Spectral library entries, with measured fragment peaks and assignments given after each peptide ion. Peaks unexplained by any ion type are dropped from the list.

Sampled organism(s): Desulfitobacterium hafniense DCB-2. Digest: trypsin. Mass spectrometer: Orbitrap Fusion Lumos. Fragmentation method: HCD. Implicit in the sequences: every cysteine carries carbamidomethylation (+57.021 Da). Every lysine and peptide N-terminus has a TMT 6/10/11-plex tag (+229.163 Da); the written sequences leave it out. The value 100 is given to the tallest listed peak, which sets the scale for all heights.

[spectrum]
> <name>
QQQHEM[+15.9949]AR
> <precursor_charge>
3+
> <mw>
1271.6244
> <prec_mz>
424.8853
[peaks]
101.071 : 16 <Imm-Q>
102.056 : 6 <Imm-E>
110.072 : 100 <Imm-H>
112.088 : 6 <Imm-R-NH3>
158.093 : 16 <y1-NH3+>
175.120 : 39 <y1+>
229.131 : 11 <y2-NH3+>
230.171 : 25 <cleaved tag>
239.115 : 10 <internal HE-CO>
246.157 : 25 <y2+>
249.100 : 12 <internal HE-H2O>
267.110 : 14 <internal HE>
329.195 : 61 <y3-CH4SO+>
330.236 : 23 <a1+>
358.231 : 81 <b1+>
367.695 : 8 <b4-NH3++>
376.209 : 15 <b4++>
393.194 : 6 <y3+>
403.552 : 7 <p-CH4SO+++>
458.238 : 94 <y4-CH4SO+>
458.295 : 21 <a2+>
469.264 : 9 <b2-NH3+>
486.290 : 81 <b2+>
522.237 : 12 <y4+>
586.355 : 26 <a3+>
595.297 : 44 <y5-CH4SO+>
597.324 : 7 <b3-NH3+>
614.350 : 58 <b3+>
659.296 : 6 <y5+>
723.357 : 9 <y6-CH4SO+>
851.413 : 7 <y7-CH4SO+>
Posterior probability: 0.99

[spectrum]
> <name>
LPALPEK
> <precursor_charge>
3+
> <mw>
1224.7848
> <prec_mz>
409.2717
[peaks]
230.171 : 74 <cleaved tag>
301.692 : 13 <y3++>
315.261 : 31 <a1+>
343.257 : 77 <b1+>
376.278 : 68 <y1+>
440.311 : 33 <b2+>
483.353 : 33 <a3+>
487.313 : 9 <y2-H2O+>
505.322 : 75 <y2+>
511.348 : 100 <b3+>
596.437 : 12 <a4+>
602.376 : 42 <y3+>
624.432 : 8 <b4+>
Posterior probability: 0.95

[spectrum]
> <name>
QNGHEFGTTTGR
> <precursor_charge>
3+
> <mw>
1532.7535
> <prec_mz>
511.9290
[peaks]
102.056 : 4 <Imm-E>
110.072 : 61 <Imm-H>
120.082 : 8 <Imm-F>
158.094 : 8 <y1-NH3+>
159.078 : 2 <internal GT>
167.094 : 6 <internal GH-CO>
175.120 : 10 <y1+>
195.089 : 2 <internal GH>
215.116 : 5 <y2-NH3+>
230.172 : 6 <cleaved tag>
232.142 : 4 <y2+>
239.116 : 2 <internal HE-CO>
267.111 : 3 <internal HE>
316.164 : 6 <y3-NH3+>
325.169 : 3 <b4-NH3++>
330.237 : 4 <a1+>
333.191 : 6 <y3+>
333.683 : 36 <b4++>
358.232 : 16 <b1+>
389.200 : 2 <b5-H2O++>
398.205 : 25 <b5++>
417.212 : 3 <y4-NH3+>
434.239 : 11 <y4+>
444.281 : 4 <a2+>
471.740 : 2 <b6++>
472.276 : 28 <b2+>
500.251 : 4 <b7++>
501.303 : 14 <a3+>
529.298 : 100 <b3+>
535.288 : 11 <y5+>
574.299 : 4 <y6-H2O+>
575.283 : 2 <y6-NH3+>
592.310 : 49 <y6+>
638.363 : 10 <a4+>
666.358 : 13 <b4+>
721.368 : 5 <y7-H2O+>
722.359 : 2 <y7-NH3+>
739.379 : 56 <y7+>
795.401 : 4 <b5+>
850.412 : 10 <y8-H2O+>
868.422 : 28 <y8+>
Posterior probability: 0.99